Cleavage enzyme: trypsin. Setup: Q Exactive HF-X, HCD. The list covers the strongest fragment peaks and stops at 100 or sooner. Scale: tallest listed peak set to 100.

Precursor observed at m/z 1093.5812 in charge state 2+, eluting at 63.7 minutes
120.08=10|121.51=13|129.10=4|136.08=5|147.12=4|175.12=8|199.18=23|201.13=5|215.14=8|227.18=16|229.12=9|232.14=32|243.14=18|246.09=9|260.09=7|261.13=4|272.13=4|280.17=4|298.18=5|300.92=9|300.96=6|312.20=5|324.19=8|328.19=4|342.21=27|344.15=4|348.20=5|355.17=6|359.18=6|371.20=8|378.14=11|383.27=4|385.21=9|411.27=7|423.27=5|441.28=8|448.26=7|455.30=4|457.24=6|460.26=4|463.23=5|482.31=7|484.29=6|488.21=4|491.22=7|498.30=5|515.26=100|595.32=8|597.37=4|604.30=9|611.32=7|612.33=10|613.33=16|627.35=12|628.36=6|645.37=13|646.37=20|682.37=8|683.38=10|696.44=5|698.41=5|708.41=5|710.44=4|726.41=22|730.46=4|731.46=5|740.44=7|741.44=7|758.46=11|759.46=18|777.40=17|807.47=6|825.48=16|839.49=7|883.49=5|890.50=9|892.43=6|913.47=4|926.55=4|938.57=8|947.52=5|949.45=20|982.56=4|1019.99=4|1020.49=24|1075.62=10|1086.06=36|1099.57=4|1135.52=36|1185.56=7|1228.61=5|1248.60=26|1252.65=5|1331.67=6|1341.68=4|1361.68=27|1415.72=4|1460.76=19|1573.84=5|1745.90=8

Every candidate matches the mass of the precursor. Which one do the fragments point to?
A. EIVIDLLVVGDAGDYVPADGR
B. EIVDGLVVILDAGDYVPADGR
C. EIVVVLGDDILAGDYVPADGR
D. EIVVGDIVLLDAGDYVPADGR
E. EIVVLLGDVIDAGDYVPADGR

EIVVGDIVLLDAGDYVPADGR, candidate D. Totals of matched b and y ions: 10 for A, 17 for B, 14 for C, 20 for D and 15 for E.

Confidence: 99%
Fragment matches: imm(Y) at 136.08 | y1 at 175.12 | internal-LL-CO at 199.18 | internal-DI-CO at 201.13 | a2 at 215.14 | internal-LL at 227.18 | internal-DI at 229.12 | y2 at 232.14 | b2 at 243.14 | internal-VGD at 272.13 | b3-H2O at 324.19 | internal-DIV at 328.19 | b3 at 342.21 | internal-VVGD at 371.20 | internal-VGDI at 385.21 | b4-H2O at 423.27 | b4 at 441.28 | b5 at 498.30 | y5 at 515.26 | b6-H2O at 595.32 | b6 at 613.33 | a7 at 698.41 | b7-H2O at 708.41 | b7 at 726.41 | y7 at 777.40 | b8-H2O at 807.47 | b8 at 825.48 | y8 at 892.43 | b9 at 938.57 | y9 at 949.45 | y10 at 1020.49 | y11 at 1135.52 | y12 at 1248.60 | y13 at 1361.68 | y14 at 1460.76 | y15 at 1573.84 | y17 at 1745.90